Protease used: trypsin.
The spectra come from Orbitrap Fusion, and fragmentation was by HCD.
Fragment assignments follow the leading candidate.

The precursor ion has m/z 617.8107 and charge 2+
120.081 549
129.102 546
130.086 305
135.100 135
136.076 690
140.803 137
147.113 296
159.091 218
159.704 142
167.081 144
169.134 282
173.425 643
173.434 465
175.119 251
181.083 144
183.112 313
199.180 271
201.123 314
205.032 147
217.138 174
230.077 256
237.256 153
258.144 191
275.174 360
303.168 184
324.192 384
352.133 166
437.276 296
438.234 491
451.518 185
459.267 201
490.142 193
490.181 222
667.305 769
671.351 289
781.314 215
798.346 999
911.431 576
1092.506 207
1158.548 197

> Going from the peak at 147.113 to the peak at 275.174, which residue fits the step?
They sit 128.061 apart, and that matches glutamine (Q) (residue mass 128.059).

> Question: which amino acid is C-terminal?
The residue is lysine (K).

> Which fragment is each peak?
129.102 = y1-H2O; 130.086 = y1-NH3; 136.076 = imm. Y; 147.113 = y1; 183.112 = a2; 230.077 = internal ND; 258.144 = y2-NH3; 275.174 = y2; 324.192 = b3; 437.276 = b4; 438.234 = y3; 667.305 = y5; 781.314 = y6-NH3; 798.346 = y6; 911.431 = y7

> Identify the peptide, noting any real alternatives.
[-17.0265]-QVILMNDYQK (confidence 0.99)

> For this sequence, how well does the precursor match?
Error in ppm: +0.4 (calculated m/z 617.8105).